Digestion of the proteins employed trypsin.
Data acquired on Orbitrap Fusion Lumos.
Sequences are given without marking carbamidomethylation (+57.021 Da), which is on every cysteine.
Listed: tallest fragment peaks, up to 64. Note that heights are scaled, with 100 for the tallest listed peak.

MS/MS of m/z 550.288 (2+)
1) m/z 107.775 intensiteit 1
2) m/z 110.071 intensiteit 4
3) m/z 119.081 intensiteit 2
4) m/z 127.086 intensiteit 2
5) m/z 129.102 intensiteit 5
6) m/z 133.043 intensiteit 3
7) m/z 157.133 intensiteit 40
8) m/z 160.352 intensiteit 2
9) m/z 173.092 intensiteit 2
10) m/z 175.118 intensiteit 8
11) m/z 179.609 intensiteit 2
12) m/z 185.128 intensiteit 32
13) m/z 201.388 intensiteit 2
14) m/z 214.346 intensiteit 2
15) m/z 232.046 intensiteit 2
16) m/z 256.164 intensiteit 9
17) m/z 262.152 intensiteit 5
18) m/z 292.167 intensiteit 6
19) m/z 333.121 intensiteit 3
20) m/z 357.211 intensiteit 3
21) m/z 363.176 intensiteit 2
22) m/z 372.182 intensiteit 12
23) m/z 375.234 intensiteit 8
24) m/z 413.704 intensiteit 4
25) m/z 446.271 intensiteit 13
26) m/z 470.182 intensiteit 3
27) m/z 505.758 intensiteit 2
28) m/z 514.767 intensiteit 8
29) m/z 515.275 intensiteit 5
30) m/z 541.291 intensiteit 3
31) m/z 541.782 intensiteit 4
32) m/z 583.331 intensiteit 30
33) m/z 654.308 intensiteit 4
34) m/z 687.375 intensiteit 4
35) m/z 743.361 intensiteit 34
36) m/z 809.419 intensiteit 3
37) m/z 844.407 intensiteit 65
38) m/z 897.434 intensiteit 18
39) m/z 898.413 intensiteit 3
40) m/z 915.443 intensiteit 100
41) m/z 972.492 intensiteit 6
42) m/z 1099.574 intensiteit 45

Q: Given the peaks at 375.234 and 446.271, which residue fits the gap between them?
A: The two peaks differ by 71.037; this matches alanine (A), residue mass 71.037.

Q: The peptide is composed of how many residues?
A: It has 10 residues.

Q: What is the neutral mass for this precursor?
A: Subtract 1.00728 from the m/z and multiply the result by 2: 1098.561 Da.

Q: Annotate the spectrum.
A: 175.118: y1; 262.152: y2; 375.234: y3; 446.271: y4; 583.331: y5; 292.167: y5++; 743.361: y6; 372.182: y6++; 844.407: y7; 915.443: y8; 514.767: y9++; 185.128: b2; 256.164: b3; 357.211: b4; 654.308: b6; 363.176: b7++; 413.704: y7-H2O++; 897.434: y8-H2O; 898.413: y8-NH3; 505.758: y9-H2O++; 157.133: a2; 541.782: parent-NH3++; 173.092: internal AT; 333.121: internal ATC; 470.182: internal ATCH; 110.071: imm H; 133.043: imm C(cam)

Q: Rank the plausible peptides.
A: ALATCHALSR [99%]

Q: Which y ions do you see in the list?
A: y1, y2, y3, y4, y5, y6, y7, y8 and y9.